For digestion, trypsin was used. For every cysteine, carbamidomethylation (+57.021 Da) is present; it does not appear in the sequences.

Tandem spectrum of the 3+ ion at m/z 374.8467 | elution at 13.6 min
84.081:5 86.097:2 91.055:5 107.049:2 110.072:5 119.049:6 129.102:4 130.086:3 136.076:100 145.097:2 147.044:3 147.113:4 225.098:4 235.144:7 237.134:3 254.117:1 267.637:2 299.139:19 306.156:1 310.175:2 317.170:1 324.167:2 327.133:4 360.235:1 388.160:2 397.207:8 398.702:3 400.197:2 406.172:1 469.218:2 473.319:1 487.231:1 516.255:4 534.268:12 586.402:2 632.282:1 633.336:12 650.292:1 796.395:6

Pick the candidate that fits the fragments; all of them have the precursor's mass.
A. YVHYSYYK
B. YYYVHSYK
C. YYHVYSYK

Selected: B, YYYVHSYK.

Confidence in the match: 0.99
Assignments: 84.08 immonium K-NH3, 110.07 immonium H, 129.10 y1-H2O, 130.09 y1-NH3, 136.08 immonium Y, 147.11 y1, 225.10 internal HS, 237.13 internal VH, 267.64 y4++, 299.14 a2, 306.16 internal VHS-H2O, 310.18 y2, 317.17 y5++, 324.17 internal VHS, 327.13 b2, 388.16 internal HSY, 397.21 y3, 398.70 y6++, 400.20 internal YVH, 487.23 internal YVHS, 516.26 y4-H2O, 534.27 y4, 633.34 y5, 796.40 y6